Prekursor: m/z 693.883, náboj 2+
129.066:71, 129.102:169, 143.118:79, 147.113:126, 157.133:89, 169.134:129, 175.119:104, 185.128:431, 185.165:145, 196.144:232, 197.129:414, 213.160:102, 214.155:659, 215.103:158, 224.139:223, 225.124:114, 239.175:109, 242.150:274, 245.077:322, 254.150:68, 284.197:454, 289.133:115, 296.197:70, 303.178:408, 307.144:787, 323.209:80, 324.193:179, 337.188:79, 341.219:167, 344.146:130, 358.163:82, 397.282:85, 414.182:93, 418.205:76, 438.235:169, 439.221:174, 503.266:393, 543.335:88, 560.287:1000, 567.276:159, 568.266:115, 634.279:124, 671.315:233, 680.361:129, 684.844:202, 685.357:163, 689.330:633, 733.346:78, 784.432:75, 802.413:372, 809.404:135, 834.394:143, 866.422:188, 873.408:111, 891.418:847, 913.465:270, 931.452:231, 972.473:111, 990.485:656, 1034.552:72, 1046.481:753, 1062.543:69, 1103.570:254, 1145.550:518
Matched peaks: y1 175.119, y2 303.178, y3 418.205, y5 634.279, y6 733.346, y7 834.394, y8 891.418, y9 990.485, y10 1103.570, b2 185.128, b3 284.197, b4 397.282, y8-H2O 873.408, y9-H2O 972.473, a2 157.133
Best candidate: IAVIVGTVTDDQR, probability 99%
PTMs: none; Backbone bonds with an ion: 10 of 12; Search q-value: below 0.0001; Source protein: Large ribosomal subunit protein eL18 (g.10263, A0A1B6GQA0); Residues: 79-91
Likely interfering peptide: QLVDEIEGPVC[+57.0215]K, 2+, precursor 693.85. Ions: y1 147.113, b2 242.150, y2 307.144, b3 341.219, y4 503.266, y5 560.287, y6 689.330, y7 802.413, y8 931.452, y9 1046.481, y10 1145.550

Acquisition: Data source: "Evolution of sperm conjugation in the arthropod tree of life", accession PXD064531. Experimental condition: organism: Cuerna striata; material: spermatostyles (pooled from several males); extract: SDS-PAGE gel slice, in-gel tryptic digest; fraction: gel slice 2. Enzyme used for proteolysis: trypsin. MS/MS acquired on Orbitrap Fusion Lumos.